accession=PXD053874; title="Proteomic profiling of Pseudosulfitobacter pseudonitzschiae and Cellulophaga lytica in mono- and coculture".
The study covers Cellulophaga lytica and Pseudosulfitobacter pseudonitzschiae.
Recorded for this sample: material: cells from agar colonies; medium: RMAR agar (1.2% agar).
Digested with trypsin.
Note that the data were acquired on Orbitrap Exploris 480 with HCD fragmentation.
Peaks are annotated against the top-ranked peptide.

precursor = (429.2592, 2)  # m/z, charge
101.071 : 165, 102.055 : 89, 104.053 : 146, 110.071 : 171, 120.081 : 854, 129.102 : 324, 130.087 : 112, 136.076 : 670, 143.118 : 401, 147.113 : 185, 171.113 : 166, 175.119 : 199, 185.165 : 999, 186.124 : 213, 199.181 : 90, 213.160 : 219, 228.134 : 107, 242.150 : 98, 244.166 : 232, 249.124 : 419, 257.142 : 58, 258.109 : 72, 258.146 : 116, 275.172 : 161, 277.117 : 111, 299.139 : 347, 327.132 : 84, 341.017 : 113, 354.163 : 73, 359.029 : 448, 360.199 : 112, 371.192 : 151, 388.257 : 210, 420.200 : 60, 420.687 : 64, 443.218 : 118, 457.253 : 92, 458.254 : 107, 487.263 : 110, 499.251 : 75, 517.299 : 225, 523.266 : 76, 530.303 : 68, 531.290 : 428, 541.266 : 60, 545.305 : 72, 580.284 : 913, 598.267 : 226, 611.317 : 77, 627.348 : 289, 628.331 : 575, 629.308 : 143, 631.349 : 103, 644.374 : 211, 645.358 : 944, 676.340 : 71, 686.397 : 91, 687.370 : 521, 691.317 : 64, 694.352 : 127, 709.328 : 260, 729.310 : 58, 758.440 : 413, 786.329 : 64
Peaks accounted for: y1 (147.113) | y2 (275.172) | y3 (388.257) | y4 (517.299) | y5 (645.358) | y6 (758.440) | b2 (213.160) | y1-H2O (129.102) | y1-NH3 (130.087) | y2-NH3 (258.146) | y5-H2O (627.348) | y5-NH3 (628.331) | a2 (185.165) | internal IQE (371.192) | internal QELQ (499.251) | imm. Q (101.071) | imm. E (102.055)
Sequence: VIQELQK
Est. probability: 99%
Other possibilities: none
Mods: none | Calculated mass: 856.5018 Da | Error: +2.4 ppm | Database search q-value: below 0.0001 | Protein match: Polyribonucleotide nucleotidyltransferase (pnp, F0RB86) | Residues: 578-584 | Species: Cellulophaga lytica | Order taken from the database: none
Probably mixed in: FEGYANR/2 at m/z 428.70, with y1 (175.119) | b2 (277.117) | y3 (360.199) | y4 (523.266) | y5 (580.284) | y6 (709.328)